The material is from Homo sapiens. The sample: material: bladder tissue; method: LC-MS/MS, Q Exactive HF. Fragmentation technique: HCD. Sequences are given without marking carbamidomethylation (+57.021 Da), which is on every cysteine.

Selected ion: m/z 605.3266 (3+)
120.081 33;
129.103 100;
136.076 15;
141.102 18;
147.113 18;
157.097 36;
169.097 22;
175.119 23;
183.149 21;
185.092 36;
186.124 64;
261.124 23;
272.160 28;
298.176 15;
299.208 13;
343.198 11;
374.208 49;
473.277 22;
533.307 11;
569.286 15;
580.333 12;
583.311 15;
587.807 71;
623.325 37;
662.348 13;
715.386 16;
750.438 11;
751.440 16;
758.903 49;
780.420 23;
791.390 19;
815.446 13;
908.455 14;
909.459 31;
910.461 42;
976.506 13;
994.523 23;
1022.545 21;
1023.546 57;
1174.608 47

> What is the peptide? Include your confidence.
  SPISALAPTGKEEGLSTR (99%)

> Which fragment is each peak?
157.097 -> a(2), 175.119 -> y(1), 185.092 -> b(2), 272.160 -> internal-ISA, 298.176 -> b(3), 343.198 -> internal-SALA, 533.307 -> y(5), 587.807 -> y(11)^2, 623.325 -> y(12)^2, 662.348 -> y(6), 715.386 -> y(14)^2, 758.903 -> y(15)^2, 791.390 -> y(7), 815.446 -> y(16)^2, 976.506 -> y(9), 1174.608 -> y(11)

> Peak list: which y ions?
y1, y5, y6, y7, y9, y11, y12, y14, y15 and y16.

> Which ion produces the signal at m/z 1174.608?
Assignment for m/z 1174.608: y(11), i.e. the last 11 residues (PTGKEEGLSTR), charge 1+.